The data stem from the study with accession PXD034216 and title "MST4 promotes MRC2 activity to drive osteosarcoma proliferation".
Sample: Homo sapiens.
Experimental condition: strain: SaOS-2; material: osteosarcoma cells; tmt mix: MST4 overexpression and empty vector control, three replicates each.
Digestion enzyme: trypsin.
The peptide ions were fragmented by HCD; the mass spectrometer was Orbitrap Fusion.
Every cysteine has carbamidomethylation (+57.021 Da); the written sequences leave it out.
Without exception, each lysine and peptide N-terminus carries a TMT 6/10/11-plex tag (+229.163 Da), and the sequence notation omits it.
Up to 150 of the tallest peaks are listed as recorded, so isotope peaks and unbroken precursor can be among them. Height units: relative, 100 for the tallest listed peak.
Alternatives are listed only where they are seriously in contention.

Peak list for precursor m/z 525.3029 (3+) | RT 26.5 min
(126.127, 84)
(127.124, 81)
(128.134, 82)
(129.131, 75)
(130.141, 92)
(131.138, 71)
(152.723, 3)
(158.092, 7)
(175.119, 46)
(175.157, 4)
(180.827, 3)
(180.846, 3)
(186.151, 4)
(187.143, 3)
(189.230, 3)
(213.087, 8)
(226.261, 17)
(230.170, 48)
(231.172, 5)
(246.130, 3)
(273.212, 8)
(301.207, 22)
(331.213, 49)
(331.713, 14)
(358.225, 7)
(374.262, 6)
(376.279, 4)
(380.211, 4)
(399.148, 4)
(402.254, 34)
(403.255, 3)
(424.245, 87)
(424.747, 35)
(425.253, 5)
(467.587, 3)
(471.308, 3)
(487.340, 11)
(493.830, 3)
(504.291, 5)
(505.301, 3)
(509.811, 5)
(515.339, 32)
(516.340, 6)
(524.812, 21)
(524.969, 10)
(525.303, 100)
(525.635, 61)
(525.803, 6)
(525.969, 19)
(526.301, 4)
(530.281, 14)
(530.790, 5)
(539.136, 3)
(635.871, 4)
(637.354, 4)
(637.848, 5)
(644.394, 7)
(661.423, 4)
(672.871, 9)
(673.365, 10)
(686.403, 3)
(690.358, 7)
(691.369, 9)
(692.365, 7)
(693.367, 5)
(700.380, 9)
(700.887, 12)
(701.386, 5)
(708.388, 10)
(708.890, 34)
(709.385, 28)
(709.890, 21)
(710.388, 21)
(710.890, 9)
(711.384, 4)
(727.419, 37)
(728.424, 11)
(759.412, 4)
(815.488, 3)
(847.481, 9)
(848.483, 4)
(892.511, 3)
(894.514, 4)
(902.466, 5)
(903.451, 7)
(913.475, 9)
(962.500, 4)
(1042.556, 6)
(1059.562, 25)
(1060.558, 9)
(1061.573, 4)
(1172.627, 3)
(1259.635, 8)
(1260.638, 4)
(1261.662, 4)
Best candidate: ATLPDADKER
Reliability: 99%
Other candidates: nothing close
Mods: only the fixed ones | Elemental formula: C62[13C]8H118N16[15N]2O22 | Calculated monoisotopic mass: 1572.8877 Da | Cleavages seen: 8 of 9 | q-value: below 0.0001 | Stretches of unproven order: A6-D7
Fragment annotation:
126.127,reporter ion
127.124,reporter ion
128.134,reporter ion
129.131,reporter ion
130.141,reporter ion
131.138,reporter ion
158.092,y1-NH3
175.119,y1
213.087,internal PD
230.170,intact tag
231.172,intact tag M+1
273.212,a1
301.207,b1
331.213,y3++
331.713,y3++ M+1
374.262,a2
380.211,y4-NH3++
399.148,internal PDAD
402.254,b2
403.255,b2 M+1
424.245,y5++
424.747,y5++ M+1
487.340,a3
515.339,b3
516.340,b3 M+1
525.303,parent+++
525.635,parent+++ M+1
525.969,parent+++ M+2
526.301,parent+++ M+3
530.281,y7++
635.871,b8++
637.354,y9++
644.394,y3-NH3
661.423,y3
727.419,b5
728.424,b5 M+1
759.412,y4-NH3
847.481,y5
848.483,y5 M+1
913.475,b7
962.500,y6
1059.562,y7
1060.558,y7 M+1